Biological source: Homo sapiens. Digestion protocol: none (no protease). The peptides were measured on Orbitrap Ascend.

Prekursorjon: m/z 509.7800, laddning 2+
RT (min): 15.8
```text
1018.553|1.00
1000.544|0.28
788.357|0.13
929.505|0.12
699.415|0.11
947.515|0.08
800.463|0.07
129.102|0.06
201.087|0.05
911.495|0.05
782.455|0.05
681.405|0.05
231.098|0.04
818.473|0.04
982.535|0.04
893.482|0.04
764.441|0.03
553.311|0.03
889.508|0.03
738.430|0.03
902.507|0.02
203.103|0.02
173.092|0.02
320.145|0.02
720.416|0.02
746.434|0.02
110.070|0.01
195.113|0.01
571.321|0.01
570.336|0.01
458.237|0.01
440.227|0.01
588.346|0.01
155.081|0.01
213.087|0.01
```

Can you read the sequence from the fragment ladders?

Neutral precursor mass: 1017.545 Da, from m/z 509.7800 at charge 2+.

y series from the C-terminal end, starting value H2O + H+ (19.018):
y 320.145: +301.127 = a gap (residues unknown)
y 818.473: +498.328 = a gap (residues unknown)
y 889.508: +71.035 = A
Remainder from the last y ion to MH+: 129.04 = E

Reading from the N-terminal end, the b series starts at a proton (1.007):
b2 201.087: +200.080 = a gap (could be A + E, or C + P, in either order)
b4 458.237: +257.150 = a gap (could be E + K, or R + T, in either order)
b5 571.321: +113.084 = L/I
b6 699.415: +128.094 = K
b7 800.463: +101.048 = T
b8 929.505: +129.042 = E
From the end of the b ladder to the whole peptide (MH+, less water): 71.04 = A

These steps get as far as EA{257.150}LKTEA, leaving the gaps open. Read L as L or I.

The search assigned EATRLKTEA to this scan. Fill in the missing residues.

257.150 Da is TR, whose residues add up to 257.149.
The whole peptide comes to 1017.545 Da, against 1017.545 measured.

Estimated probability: 0.99
Matched peaks:
a2	173.09
b2	201.09
y3	320.15
b4-H2O	440.23
b4	458.24
b5-H2O	553.31
b5	571.32
b6-H2O	681.41
b6	699.42
b7-H2O	782.46
b7	800.46
y7	818.47
y8	889.51
b8-H2O	911.50
b8	929.51
precursor	1018.55